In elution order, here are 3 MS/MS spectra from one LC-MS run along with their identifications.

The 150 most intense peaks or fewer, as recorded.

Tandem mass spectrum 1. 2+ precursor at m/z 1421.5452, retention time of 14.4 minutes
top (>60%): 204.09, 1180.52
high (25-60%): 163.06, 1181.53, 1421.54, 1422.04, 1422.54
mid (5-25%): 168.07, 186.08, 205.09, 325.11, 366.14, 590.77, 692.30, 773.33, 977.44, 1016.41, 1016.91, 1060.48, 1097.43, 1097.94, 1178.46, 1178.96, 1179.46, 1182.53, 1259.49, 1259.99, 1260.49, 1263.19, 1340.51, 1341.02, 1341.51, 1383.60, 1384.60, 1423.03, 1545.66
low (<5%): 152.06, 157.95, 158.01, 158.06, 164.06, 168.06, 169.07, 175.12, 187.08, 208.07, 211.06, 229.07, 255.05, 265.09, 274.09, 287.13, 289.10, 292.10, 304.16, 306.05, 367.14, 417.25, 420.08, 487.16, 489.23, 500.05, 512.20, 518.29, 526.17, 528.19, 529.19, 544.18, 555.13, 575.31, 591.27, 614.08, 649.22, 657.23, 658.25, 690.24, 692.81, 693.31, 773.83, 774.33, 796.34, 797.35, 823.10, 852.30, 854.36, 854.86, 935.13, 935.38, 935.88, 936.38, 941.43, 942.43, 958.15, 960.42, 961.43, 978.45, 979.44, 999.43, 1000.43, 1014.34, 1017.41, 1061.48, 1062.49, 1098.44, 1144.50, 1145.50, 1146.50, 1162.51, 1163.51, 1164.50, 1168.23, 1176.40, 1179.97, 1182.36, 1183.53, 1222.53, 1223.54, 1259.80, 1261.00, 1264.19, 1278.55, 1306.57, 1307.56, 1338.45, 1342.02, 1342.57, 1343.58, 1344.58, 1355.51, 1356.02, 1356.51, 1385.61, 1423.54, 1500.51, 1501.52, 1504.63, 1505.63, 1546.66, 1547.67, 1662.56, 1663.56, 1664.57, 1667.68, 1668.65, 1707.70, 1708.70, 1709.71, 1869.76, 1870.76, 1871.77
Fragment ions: 168.07 (ox HexNAc-2H2O), 169.07 (ox HexNAc-2H2O+i), 175.12 (y1), 186.08 (ox HexNAc-H2O), 187.08 (ox HexNAc-H2O+i), 204.09 (ox HexNAc), 205.09 (ox HexNAc+i), 289.10 (b3), 366.14 (ox HexHexNAc), 367.14 (ox HexHexNAc+i), 528.19 (ox Hex2HexNAc), 529.19 (ox Hex2HexNAc+i), 575.31 (y5), 590.77 (Y1^2), 591.27 (Y1^2+i), 692.30 (Y2^2), 692.81 (Y2^2+i), 693.31 (Y2^2+2i), 773.33 (Y3^2), 773.83 (Y3^2+i), 774.33 (Y3^2+2i), 854.36 (Y4^2), 854.86 (Y4^2+i), 935.38 (Y5^2), 935.88 (Y5^2+i), 936.38 (Y5^2+2i), 977.44 (Y0), 978.45 (Y0+i), 1180.52 (Y1), 1181.53 (Y1+i), 1182.53 (Y1+2i), 1183.53 (Y1+3i), 1383.60 (Y2), 1384.60 (Y2+i), 1385.61 (Y2+2i), 1421.54 (precursor^2), 1422.04 (precursor^2+i), 1422.54 (precursor^2+2i), 1423.03 (precursor^2+3i), 1545.66 (Y3), 1546.66 (Y3+i), 1547.67 (Y3+2i), 1707.70 (Y4), 1708.70 (Y4+i), 1709.71 (Y4+2i), 1869.76 (Y5), 1870.76 (Y5+i), 1871.77 (Y5+2i)
Rank 1: C(cam)GANGTIER with an N-glycan of about 1865 Da, composition not settled [0.90]

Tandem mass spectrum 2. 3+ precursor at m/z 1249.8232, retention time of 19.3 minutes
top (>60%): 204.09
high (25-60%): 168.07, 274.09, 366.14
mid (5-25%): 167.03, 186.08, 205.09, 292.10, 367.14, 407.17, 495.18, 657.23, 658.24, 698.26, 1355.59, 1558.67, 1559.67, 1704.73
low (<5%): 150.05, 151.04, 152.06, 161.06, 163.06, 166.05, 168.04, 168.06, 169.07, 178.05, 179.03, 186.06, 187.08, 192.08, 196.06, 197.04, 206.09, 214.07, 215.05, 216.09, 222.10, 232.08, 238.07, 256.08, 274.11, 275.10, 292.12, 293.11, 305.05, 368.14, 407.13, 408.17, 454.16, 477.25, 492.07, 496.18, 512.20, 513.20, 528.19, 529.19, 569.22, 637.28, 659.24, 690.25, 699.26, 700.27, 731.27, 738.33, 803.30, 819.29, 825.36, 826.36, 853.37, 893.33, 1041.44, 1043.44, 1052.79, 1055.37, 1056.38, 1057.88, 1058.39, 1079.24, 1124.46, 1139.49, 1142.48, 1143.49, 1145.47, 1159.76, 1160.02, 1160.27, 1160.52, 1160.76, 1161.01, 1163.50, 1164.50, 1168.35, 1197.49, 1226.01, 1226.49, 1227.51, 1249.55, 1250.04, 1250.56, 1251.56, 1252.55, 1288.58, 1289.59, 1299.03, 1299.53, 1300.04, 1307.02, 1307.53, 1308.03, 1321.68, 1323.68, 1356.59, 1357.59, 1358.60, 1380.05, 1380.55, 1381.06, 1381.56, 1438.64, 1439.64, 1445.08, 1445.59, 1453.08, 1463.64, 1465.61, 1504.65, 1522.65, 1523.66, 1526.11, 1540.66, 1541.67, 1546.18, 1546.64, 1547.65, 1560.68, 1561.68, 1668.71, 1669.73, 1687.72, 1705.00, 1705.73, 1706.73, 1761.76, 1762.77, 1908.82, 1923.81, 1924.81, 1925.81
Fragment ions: 168.07 (ox HexNAc-2H2O), 169.07 (ox HexNAc-2H2O+i), 186.08 (ox HexNAc-H2O), 187.08 (ox HexNAc-H2O+i), 204.09 (ox HexNAc), 205.09 (ox HexNAc+i), 206.09 (ox HexNAc+2i), 274.09 (ox NeuAc-H2O), 275.10 (ox NeuAc-H2O+i), 292.10 (ox NeuAc), 293.11 (ox NeuAc+i), 366.14 (ox HexHexNAc), 367.14 (ox HexHexNAc+i), 368.14 (ox HexHexNAc+2i), 512.20 (ox HexHexNAcFuc), 513.20 (ox HexHexNAcFuc+i), 528.19 (ox Hex2HexNAc), 529.19 (ox Hex2HexNAc+i), 637.28 (y5), 657.23 (ox HexHexNAcNeuAc), 658.24 (ox HexHexNAcNeuAc+i), 659.24 (ox HexHexNAcNeuAc+2i), 738.33 (y6), 825.36 (y7), 826.36 (y7+i), 1041.44 (y9), 1142.48 (y10), 1143.49 (y10+i), 1355.59 (Y0), 1356.59 (Y0+i), 1357.59 (Y0+2i), 1358.60 (Y0+3i), 1558.67 (Y1), 1559.67 (Y1+i), 1560.68 (Y1+2i), 1561.68 (Y1+3i), 1704.73 (Y1+Fuc), 1705.73 (Y1+Fuc+i), 1706.73 (Y1+Fuc+2i)
Rank 1: N(HexNAc5Hex4Fuc1NeuAc2)VTSESTC(cam)C(cam)VAK [0.90]

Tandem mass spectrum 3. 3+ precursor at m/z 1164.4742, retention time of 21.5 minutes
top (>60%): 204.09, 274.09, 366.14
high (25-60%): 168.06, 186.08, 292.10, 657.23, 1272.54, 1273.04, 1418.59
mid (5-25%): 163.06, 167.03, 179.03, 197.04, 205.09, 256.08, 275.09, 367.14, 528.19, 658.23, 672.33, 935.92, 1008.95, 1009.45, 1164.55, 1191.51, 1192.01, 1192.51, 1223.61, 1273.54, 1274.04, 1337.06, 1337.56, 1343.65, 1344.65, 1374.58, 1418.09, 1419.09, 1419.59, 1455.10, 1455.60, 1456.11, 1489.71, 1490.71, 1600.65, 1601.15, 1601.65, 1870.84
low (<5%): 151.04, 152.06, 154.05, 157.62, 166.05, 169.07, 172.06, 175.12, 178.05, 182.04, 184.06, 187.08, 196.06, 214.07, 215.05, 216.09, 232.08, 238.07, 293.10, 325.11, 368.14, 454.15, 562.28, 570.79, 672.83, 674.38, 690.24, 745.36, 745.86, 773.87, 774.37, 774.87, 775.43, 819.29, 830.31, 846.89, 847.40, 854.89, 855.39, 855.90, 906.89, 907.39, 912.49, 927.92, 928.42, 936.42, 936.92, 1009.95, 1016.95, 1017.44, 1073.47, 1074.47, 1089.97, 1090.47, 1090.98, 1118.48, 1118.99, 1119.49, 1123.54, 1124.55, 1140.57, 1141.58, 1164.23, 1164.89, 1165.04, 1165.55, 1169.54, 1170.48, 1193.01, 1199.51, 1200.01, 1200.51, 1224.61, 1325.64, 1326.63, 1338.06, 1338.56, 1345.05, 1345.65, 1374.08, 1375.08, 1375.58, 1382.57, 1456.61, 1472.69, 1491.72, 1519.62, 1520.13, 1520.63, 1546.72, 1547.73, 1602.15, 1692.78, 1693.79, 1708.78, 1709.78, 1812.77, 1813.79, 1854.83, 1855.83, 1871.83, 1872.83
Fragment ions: 168.06 (ox HexNAc-2H2O), 169.07 (ox HexNAc-2H2O+i), 175.12 (y1), 186.08 (ox HexNAc-H2O), 187.08 (ox HexNAc-H2O+i), 204.09 (ox HexNAc), 205.09 (ox HexNAc+i), 274.09 (ox NeuAc-H2O), 275.09 (ox NeuAc-H2O+i), 292.10 (ox NeuAc), 293.10 (ox NeuAc+i), 366.14 (ox HexHexNAc), 367.14 (ox HexHexNAc+i), 368.14 (ox HexHexNAc+2i), 528.19 (ox Hex2HexNAc), 570.79 (Y0^2), 657.23 (ox HexHexNAcNeuAc), 658.23 (ox HexHexNAcNeuAc+i), 672.33 (Y1^2), 672.83 (Y1^2+i), 674.38 (y6), 745.36 (Y1+Fuc^2), 745.86 (Y1+Fuc^2+i), 773.87 (Y2^2), 774.37 (Y2^2+i), 774.87 (Y2^2+2i), 775.43 (y7), 846.89 (Y2+Fuc^2), 847.40 (Y2+Fuc^2+i), 854.89 (Y3^2), 855.39 (Y3^2+i), 855.90 (Y3^2+2i), 912.49 (y8), 935.92 (Y4^2), 936.42 (Y4^2+i), 936.92 (Y4^2+2i), 1016.95 (Y5^2), 1017.44 (Y5^2+i), 1140.57 (Y0), 1141.58 (Y0+i), 1343.65 (Y1), 1344.65 (Y1+i), 1345.65 (Y1+2i), 1489.71 (Y1+Fuc), 1490.71 (Y1+Fuc+i), 1491.72 (Y1+Fuc+2i), 1546.72 (Y2), 1547.73 (Y2+i), 1692.78 (Y2+Fuc), 1693.79 (Y2+Fuc+i), 1708.78 (Y3), 1709.78 (Y3+i), 1870.84 (Y4), 1871.83 (Y4+i), 1872.83 (Y4+2i)
Rank 1: NN(HexNAc4Hex5Fuc1NeuAc2)HTASILDR [0.90]

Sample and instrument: Digested with trypsin. Dissociation method: HCD.